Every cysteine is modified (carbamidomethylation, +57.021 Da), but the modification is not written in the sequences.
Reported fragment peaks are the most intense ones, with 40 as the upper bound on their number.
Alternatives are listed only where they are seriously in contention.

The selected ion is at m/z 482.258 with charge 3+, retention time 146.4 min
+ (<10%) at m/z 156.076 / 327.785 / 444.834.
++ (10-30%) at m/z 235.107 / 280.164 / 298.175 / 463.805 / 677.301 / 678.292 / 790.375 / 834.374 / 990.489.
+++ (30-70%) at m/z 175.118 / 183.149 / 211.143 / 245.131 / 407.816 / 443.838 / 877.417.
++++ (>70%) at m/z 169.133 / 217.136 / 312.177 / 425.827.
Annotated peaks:
y1 175.118
internal LP-CO 183.149
internal LP 211.143
a2 217.136
b2 245.131
internal PLS-H2O 280.164
internal PLS 298.175
y2 312.177
y5 677.301
y6 790.375
y7 877.417
y8 990.489
Proposed peptide: LMLPLSLSYDHR
Posterior probability: 0.99
Molecular formula: C65H105N17O18S; Theoretical neutral mass: 1443.7544 Da; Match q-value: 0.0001; Protein match: Dihydrolipoyllysine-residue acetyltransferase component of pyruvate dehydrogenase complex (aceF, Q59638); Position in protein: 510-521; Protein's organism: Pseudomonas aeruginosa

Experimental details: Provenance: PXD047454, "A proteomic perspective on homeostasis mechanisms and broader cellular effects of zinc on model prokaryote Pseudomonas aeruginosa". The analysed material came from Pseudomonas aeruginosa PAO1. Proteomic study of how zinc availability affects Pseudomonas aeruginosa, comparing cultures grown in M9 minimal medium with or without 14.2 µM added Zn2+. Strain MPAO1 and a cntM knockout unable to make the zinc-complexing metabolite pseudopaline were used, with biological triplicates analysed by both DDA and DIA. Sample conditions: material: cells; medium: M9 minimal medium; time: 16 h (mid-log phase). The protein sample was treated with trypsin for digestion. MS instrument: Q Exactive.